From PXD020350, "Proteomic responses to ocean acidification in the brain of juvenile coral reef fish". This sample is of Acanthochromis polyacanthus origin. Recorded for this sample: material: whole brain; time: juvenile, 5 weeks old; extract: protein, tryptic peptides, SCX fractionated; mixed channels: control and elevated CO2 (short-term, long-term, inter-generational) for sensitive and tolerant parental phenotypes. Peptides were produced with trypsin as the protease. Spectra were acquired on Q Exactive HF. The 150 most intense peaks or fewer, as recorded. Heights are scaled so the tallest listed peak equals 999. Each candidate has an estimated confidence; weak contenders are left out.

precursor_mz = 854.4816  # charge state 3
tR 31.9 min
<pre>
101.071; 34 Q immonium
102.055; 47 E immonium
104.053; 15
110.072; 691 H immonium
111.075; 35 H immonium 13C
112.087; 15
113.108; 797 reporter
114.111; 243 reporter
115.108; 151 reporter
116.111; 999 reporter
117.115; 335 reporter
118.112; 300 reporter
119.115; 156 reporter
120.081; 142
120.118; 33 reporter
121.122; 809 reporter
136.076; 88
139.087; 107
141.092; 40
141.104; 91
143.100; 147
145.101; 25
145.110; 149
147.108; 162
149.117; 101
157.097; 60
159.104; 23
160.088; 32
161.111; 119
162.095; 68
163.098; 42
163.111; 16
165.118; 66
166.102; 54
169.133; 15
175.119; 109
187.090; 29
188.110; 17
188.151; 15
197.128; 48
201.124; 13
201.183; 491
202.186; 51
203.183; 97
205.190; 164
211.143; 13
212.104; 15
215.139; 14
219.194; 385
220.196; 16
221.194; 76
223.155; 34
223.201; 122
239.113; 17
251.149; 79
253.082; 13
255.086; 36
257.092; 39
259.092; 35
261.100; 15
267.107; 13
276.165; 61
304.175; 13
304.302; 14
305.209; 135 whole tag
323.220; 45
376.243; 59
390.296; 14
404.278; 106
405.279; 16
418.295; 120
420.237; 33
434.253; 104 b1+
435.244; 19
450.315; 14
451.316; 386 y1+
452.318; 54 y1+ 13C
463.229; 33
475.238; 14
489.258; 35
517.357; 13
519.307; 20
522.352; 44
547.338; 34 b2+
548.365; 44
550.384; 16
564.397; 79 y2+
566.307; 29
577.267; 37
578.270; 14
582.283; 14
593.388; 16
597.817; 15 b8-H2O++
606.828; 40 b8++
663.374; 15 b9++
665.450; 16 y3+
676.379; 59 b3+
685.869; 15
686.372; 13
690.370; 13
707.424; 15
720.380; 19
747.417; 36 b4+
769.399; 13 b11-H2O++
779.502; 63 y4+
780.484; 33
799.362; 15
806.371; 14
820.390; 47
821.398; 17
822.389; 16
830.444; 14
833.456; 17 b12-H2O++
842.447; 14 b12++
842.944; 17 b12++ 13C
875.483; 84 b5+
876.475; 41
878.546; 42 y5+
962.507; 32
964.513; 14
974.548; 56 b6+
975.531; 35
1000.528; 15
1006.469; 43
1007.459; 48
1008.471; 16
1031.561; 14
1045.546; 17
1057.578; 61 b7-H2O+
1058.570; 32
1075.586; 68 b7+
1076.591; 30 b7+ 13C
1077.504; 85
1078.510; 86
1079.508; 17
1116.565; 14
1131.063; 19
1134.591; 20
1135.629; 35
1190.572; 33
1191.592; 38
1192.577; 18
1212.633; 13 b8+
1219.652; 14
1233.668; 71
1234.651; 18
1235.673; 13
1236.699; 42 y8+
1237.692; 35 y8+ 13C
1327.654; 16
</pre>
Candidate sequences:
1. [iTRAQ8plex]-ELEAQVTHLTEQVNTLK[iTRAQ8plex]	0.99
Formula: C98[13C]14H189N29[15N]2O36; Theoretical neutral mass: 2560.4322 Da; Precursor error: -3.6 ppm; Intensity explained: 53%; Backbone bonds with an ion: 14 of 16; From protein: Microtubule-associated protein, RP/EB family, member 2 (A0A3Q1G1N0); Position in protein: 242-258; Taxon: Acanthochromis polyacanthus; Precursor neutral mass: 2560.423 Da